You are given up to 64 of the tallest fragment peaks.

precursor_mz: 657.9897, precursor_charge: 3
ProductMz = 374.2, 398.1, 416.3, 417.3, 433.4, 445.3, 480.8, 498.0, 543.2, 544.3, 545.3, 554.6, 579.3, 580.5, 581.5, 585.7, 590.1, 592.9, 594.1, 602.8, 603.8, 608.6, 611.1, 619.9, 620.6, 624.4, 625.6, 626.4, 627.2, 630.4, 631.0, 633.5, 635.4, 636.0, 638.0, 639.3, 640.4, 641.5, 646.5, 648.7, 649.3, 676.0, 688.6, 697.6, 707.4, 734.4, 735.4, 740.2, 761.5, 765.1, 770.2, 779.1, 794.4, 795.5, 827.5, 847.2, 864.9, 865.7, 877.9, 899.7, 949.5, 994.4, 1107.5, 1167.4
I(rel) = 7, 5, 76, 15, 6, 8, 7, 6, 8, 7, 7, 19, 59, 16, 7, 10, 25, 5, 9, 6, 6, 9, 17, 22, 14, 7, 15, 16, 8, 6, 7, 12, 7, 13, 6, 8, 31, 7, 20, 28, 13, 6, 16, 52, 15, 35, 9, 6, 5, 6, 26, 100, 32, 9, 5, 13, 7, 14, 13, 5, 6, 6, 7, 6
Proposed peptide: SNKDFAAPYIASQYPGSR 0.99
Formula: C88H130N24O28
Precursor mass error: -0.7 ppm
Measured neutral mass: 1970.947 Da
Order not fixed by the main ion series: S1-D4, F5-A7, P8-Y9, G16-S17
Explained peaks:
- 416.3: y4+
- 579.3: y5+
- 707.4: y6+
- 794.4: y7+
- 433.4: y8++
- 619.9: y11++
- 445.3: b4+
- 734.4: b7+
- 994.4: b9+
- 498.0: b9++
- 1107.5: b10+
- 554.6: b10++
- 590.1: b11++
- 633.5: b12++
- 697.6: b13++
- 779.1: b14++
- 827.5: b15++
- 899.7: b17++
- 624.4: b12-H2O++
- 688.6: b13-H2O++
- 635.4: a6+
- 646.5: y12-H2O++ or b6-NH3+
- 580.5: y5+ M+1
- 735.4: b7+ M+1
- 795.5: y7+ M+1

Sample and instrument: Organisms in this study: Bathymodiolus thermophilus and Bathymodiolus azoricus. The sample: material: gill tissue. Digestion protease: trypsin. Expect fragment mass errors of up to 0.5 m/z.